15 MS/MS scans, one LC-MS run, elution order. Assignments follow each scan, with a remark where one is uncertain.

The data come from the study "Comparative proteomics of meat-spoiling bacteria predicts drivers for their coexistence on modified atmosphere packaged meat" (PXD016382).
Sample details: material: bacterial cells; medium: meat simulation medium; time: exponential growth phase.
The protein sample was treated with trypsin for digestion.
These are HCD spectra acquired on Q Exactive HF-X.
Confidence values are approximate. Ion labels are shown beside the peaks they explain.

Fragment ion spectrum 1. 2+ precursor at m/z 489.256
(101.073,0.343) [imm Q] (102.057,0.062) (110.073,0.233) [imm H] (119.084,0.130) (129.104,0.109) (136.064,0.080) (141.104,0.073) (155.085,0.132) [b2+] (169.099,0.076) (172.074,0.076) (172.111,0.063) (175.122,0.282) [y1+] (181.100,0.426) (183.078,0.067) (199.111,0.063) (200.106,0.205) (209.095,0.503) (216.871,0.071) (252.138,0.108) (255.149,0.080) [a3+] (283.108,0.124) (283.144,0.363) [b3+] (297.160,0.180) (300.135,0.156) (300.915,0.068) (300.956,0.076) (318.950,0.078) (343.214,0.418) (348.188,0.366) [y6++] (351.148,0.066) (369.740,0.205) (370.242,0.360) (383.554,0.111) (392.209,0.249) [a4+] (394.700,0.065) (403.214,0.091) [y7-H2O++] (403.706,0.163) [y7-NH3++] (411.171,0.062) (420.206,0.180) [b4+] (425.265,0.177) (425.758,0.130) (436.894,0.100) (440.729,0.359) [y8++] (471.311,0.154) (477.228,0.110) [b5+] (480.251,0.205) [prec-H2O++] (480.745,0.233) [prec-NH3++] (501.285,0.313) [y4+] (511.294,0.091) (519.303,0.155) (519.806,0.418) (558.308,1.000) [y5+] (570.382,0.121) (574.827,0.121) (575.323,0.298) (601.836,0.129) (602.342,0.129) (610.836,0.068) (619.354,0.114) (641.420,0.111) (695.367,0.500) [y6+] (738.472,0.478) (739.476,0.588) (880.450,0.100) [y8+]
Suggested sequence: PGQHGPTQR
ID confidence: 0.98
Protein's organism: Brochothrix thermosphacta
Cleavage: one end was not made by the enzyme

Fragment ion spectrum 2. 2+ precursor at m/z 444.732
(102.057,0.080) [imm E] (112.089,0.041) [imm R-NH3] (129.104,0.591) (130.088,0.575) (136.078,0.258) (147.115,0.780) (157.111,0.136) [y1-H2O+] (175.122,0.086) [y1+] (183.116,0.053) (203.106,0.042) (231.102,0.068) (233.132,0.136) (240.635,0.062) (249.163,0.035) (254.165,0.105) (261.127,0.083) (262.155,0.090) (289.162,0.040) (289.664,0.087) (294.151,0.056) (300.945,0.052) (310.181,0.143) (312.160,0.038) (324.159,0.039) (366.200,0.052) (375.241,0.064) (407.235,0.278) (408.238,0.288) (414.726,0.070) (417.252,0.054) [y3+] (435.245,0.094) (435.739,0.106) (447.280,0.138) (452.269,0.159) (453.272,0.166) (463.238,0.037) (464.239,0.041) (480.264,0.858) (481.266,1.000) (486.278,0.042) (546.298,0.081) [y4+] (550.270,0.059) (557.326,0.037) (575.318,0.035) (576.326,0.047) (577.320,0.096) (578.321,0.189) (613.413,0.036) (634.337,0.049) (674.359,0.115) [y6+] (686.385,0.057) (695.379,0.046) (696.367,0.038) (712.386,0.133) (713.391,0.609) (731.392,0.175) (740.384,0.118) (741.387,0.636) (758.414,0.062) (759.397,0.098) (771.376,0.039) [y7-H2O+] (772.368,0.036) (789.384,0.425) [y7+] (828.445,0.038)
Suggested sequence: VN[+0.9840]GAELER
ID confidence: 0.80

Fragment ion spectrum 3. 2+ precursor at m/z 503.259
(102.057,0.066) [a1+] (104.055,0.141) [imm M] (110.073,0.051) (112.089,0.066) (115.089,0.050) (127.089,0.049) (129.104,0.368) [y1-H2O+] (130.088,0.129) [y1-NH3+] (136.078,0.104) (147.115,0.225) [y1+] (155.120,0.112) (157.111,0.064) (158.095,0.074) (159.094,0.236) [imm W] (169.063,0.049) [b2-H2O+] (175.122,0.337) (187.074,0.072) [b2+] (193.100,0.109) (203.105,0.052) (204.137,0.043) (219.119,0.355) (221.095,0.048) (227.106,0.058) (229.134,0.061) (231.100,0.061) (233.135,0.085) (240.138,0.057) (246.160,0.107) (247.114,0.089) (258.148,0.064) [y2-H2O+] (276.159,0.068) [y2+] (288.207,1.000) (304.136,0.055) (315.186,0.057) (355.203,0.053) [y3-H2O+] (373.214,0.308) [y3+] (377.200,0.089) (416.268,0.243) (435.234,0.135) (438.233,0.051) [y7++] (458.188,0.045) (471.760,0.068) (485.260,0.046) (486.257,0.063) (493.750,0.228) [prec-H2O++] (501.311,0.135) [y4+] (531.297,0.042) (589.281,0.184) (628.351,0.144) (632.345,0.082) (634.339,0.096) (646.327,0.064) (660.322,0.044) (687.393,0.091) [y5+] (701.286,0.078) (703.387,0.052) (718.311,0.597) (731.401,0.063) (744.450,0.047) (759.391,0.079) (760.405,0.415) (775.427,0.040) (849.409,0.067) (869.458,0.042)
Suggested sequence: EGMWKPEK picked at isotope +1
ID confidence: 0.99
Protein's organism: Brochothrix thermosphacta

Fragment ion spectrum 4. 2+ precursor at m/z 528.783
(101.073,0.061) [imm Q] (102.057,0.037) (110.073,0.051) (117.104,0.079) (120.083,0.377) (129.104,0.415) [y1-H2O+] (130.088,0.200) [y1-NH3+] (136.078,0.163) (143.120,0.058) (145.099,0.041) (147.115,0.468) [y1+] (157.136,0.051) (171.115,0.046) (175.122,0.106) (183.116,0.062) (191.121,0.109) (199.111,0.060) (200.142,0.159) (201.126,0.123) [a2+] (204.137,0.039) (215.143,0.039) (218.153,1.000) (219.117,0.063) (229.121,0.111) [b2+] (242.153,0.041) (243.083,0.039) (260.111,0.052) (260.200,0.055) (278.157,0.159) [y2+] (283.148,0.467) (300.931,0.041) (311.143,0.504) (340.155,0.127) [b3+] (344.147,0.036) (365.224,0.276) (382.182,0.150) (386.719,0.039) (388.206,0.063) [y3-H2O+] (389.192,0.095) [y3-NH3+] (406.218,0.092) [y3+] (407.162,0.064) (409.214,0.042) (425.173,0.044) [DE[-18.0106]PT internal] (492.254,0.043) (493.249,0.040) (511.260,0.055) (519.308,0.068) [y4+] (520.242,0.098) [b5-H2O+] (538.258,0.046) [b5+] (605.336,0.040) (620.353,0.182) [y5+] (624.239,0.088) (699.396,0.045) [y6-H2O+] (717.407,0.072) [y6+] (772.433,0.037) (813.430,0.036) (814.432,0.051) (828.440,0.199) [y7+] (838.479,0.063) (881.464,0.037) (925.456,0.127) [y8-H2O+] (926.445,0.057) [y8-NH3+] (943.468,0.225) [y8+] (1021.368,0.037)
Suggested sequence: IDE[-18.0106]PTLQMK
ID confidence: 0.85
Protein's organism: Brochothrix thermosphacta

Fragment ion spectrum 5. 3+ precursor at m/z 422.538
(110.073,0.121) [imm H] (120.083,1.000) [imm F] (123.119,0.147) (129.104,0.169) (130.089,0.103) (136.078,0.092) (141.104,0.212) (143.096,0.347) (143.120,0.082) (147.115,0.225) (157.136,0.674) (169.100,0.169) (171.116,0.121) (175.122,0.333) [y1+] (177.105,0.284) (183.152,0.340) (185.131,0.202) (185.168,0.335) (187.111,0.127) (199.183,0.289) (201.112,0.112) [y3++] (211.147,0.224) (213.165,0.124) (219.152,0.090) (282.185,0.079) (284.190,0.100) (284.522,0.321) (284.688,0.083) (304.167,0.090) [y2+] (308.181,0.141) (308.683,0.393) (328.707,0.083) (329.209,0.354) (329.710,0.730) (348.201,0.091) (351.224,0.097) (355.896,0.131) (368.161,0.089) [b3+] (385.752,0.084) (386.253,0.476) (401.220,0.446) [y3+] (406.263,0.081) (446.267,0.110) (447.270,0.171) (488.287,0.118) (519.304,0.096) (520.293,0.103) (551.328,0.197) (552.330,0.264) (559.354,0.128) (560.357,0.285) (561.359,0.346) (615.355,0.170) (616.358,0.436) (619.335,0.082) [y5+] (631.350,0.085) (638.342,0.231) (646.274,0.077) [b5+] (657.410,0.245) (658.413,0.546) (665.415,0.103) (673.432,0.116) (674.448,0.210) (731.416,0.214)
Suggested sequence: TEHMFFAPER picked at isotope +1
ID confidence: 0.60

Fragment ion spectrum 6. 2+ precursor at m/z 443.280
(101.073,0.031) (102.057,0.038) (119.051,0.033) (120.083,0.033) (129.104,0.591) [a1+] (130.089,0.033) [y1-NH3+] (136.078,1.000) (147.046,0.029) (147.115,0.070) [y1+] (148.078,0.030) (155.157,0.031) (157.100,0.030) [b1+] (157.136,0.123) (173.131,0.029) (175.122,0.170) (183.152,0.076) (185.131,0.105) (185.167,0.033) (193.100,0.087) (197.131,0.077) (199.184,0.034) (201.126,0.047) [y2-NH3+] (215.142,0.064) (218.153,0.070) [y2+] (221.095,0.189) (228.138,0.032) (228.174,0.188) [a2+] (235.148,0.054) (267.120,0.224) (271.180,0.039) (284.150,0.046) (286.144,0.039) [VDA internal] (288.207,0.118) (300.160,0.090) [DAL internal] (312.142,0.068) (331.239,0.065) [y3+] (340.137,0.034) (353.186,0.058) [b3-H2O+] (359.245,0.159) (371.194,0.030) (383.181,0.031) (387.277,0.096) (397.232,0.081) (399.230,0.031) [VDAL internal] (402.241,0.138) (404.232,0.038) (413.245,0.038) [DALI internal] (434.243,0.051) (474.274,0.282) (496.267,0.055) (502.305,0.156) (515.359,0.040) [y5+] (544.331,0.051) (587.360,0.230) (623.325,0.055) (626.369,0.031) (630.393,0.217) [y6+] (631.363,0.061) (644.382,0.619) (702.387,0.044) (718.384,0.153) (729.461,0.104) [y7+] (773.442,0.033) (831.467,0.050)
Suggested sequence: [+57.0215]-VVDALIAK
ID confidence: 0.35
Alternatives: [+57.0215]-VVDAILAK, 0.35

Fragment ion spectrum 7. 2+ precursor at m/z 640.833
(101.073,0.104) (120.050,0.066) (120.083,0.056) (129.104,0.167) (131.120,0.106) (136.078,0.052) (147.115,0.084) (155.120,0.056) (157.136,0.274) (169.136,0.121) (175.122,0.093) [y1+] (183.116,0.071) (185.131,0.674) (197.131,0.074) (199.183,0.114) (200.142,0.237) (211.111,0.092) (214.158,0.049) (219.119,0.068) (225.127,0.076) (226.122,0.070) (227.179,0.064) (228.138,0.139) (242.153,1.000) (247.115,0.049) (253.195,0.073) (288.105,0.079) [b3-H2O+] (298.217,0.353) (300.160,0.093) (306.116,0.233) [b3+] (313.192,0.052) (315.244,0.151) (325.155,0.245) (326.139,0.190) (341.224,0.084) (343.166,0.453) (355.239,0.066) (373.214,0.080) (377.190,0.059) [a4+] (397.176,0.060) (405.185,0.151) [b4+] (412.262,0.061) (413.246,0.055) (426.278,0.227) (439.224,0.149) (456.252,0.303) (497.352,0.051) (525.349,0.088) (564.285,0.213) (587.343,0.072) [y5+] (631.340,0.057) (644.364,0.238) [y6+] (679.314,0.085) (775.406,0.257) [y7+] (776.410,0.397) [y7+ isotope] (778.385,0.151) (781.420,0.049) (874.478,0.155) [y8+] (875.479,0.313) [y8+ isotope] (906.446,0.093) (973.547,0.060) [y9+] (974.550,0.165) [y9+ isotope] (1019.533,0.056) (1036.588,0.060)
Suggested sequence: ASM[+15.9949]VVMGPMLAR picked at isotope +2
ID confidence: 0.90
Protein's organism: Brochothrix thermosphacta

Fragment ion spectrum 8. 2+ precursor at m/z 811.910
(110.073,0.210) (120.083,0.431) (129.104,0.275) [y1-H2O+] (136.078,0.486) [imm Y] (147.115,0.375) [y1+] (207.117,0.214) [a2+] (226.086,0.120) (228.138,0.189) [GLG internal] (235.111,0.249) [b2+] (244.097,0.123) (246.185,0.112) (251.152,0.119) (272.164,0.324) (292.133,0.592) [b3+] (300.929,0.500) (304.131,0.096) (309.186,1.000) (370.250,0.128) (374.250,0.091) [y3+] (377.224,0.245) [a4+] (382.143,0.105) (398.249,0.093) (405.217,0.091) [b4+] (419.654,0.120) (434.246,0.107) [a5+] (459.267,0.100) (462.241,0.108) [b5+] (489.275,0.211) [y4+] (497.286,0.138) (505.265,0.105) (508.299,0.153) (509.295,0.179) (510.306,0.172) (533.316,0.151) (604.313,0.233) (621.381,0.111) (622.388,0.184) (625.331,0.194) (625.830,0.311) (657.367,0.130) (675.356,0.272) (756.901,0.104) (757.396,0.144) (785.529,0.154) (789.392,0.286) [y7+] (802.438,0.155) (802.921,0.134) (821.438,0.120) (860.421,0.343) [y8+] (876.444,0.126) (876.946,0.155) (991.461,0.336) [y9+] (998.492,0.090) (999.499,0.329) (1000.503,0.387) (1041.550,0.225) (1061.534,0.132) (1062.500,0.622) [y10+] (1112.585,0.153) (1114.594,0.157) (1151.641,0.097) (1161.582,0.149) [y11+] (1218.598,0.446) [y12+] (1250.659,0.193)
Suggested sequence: YAGLGVAMANAN[+0.9840]DNIK
ID confidence: 0.85
Alternatives: YAGLGVAMAN[+0.9840]ANDNIK, 0.10
Protein's organism: Brochothrix thermosphacta

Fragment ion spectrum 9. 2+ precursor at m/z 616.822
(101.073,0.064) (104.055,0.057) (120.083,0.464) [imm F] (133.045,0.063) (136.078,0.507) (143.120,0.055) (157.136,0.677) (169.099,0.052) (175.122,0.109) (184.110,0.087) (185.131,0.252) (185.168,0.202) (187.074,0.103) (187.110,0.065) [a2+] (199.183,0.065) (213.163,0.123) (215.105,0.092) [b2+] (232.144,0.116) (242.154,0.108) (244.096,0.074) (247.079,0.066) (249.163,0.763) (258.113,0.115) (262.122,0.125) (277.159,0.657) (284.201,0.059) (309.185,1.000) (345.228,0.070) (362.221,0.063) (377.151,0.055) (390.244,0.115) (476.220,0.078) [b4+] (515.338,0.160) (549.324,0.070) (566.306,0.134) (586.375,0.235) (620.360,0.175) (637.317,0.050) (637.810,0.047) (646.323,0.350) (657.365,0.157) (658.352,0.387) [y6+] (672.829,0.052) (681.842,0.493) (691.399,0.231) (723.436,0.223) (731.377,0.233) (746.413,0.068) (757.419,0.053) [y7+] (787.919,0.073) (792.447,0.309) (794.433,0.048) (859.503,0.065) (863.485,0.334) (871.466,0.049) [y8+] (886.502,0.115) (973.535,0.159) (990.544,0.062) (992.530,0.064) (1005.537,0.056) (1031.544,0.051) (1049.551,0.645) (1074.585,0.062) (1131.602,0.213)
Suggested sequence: VDFNVPLQ[+0.9840]DGK
ID confidence: 0.30

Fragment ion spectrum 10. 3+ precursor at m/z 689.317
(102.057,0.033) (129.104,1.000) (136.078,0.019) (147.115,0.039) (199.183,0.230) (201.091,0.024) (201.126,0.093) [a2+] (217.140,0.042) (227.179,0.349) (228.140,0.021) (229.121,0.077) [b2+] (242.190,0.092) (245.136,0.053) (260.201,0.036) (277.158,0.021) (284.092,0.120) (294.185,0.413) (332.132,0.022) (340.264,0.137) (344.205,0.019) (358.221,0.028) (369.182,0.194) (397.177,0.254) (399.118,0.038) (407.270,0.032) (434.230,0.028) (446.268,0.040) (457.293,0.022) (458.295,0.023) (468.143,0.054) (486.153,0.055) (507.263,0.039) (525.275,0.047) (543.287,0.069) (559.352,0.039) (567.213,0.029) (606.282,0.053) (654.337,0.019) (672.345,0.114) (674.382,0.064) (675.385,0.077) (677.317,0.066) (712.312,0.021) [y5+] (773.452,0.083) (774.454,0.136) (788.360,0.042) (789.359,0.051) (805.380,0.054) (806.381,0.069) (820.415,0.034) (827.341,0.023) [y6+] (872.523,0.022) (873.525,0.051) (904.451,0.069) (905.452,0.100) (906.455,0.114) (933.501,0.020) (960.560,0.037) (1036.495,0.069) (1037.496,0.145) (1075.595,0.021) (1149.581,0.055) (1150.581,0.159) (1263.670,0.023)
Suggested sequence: VEELLHEMEQDNEM[+15.9949]FR picked at isotope +1
ID confidence: 0.40

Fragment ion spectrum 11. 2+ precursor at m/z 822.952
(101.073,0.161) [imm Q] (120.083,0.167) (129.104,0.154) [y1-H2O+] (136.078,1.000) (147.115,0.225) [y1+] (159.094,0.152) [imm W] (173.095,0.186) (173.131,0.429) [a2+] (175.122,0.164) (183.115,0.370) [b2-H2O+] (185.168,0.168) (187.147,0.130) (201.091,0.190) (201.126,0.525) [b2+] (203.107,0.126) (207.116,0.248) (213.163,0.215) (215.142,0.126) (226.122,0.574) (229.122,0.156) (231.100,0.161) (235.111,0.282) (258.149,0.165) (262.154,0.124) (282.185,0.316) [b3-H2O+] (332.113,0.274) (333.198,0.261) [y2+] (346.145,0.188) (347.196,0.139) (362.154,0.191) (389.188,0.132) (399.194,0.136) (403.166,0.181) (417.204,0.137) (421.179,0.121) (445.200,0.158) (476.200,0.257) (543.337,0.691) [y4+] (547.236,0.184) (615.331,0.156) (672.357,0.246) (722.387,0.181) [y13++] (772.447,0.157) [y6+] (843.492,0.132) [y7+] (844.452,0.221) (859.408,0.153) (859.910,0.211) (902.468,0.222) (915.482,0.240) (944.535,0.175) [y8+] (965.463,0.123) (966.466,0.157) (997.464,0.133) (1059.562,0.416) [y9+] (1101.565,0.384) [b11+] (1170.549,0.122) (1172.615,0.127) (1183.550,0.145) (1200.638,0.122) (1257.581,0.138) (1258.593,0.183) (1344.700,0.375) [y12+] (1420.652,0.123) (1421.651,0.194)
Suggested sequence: VTVN[+0.9840]GIDTATQPLWK picked at isotope +1
ID confidence: 0.90

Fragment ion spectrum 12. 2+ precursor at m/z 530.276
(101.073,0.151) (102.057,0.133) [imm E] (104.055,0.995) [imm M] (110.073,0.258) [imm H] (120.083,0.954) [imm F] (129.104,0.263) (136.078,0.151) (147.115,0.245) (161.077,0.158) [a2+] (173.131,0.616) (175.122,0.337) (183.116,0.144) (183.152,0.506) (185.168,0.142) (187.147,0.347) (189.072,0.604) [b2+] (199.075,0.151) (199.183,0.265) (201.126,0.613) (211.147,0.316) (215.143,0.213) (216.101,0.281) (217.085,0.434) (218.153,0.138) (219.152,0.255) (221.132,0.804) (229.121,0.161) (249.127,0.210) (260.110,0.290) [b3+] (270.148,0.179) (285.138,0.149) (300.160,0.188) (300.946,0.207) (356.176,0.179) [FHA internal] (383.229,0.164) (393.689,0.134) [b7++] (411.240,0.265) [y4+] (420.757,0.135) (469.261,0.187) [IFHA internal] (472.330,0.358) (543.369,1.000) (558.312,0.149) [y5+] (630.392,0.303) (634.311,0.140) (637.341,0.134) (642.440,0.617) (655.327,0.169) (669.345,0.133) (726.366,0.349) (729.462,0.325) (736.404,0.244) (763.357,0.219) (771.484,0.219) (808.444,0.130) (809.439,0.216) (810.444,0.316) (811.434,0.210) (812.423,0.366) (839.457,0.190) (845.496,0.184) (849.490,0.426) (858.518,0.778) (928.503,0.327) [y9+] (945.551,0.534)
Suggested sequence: MGAEIFHALA
ID confidence: 0.85
Protein's organism: Brochothrix thermosphacta
Cleavage: one end was not made by the enzyme

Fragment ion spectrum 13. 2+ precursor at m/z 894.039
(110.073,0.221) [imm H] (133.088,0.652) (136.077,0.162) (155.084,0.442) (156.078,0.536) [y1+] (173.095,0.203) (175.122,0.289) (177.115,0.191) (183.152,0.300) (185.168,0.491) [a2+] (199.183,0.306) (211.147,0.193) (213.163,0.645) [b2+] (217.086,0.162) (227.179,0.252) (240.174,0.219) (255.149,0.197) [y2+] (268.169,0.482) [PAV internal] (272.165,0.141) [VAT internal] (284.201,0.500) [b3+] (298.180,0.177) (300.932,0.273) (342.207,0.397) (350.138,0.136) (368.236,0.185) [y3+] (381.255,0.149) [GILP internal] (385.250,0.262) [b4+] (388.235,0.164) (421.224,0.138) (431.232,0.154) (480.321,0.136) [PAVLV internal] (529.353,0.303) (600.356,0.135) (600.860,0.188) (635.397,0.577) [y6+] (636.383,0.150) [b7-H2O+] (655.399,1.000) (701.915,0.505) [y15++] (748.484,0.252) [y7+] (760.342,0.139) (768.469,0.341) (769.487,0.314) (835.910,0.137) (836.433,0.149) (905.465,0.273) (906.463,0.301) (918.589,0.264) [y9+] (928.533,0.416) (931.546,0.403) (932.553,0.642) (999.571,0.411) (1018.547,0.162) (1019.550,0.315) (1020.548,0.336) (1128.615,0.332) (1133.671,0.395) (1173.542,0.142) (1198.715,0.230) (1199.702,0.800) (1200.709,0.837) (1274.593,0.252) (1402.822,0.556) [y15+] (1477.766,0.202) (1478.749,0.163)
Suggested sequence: IVATPTAGSAGILPAVLVH
ID confidence: 0.99
Protein's organism: Brochothrix thermosphacta
Cleavage: one end was not made by the enzyme

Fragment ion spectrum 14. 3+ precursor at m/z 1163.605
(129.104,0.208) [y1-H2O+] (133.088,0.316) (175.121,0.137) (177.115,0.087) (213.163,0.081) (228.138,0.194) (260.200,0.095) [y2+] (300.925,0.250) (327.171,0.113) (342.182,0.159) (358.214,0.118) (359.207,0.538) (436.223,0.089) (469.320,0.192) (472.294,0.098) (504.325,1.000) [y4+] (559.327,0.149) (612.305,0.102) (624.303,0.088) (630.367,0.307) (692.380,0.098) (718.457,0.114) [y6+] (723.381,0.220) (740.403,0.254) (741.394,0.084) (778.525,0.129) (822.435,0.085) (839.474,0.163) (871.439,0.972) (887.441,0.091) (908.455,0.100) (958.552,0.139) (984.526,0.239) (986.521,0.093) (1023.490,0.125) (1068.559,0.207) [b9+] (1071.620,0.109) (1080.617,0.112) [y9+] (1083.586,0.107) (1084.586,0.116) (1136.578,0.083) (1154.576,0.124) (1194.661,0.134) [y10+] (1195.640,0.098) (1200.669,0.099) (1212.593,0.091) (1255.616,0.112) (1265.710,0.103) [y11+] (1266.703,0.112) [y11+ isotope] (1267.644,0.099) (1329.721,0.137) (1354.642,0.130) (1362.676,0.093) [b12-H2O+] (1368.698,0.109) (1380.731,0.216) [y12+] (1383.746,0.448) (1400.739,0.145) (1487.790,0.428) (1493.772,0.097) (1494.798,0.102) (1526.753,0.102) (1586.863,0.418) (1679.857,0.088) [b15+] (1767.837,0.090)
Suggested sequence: LKVFSDYNTPNTALDQGELDANSFQTLPFLK picked at isotope +2
ID confidence: 0.85
Protein's organism: Brochothrix thermosphacta

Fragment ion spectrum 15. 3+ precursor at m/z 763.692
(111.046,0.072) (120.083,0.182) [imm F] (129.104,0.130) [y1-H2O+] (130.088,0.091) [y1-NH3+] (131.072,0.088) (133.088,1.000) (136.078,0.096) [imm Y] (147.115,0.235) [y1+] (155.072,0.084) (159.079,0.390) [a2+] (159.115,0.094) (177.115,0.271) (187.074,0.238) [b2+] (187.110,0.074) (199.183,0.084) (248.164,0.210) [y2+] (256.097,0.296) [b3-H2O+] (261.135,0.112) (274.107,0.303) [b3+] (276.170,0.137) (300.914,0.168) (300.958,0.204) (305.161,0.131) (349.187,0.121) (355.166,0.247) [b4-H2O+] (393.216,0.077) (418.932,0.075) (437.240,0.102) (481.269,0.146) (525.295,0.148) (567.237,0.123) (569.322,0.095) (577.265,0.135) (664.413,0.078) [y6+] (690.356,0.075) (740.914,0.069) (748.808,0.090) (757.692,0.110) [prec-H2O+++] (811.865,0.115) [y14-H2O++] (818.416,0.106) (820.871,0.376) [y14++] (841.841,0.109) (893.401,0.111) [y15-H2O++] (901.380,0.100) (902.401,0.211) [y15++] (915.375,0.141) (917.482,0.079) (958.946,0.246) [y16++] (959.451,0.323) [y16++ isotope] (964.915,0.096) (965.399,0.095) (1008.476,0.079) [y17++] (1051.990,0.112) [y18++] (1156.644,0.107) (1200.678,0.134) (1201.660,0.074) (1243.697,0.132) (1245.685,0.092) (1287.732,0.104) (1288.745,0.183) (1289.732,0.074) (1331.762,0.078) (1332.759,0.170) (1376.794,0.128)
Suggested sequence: DASVLYPSFDTFDEGFVLTK with a calcium ion in place of two protons (+37.947 Da); the site is not settled
ID confidence: 0.40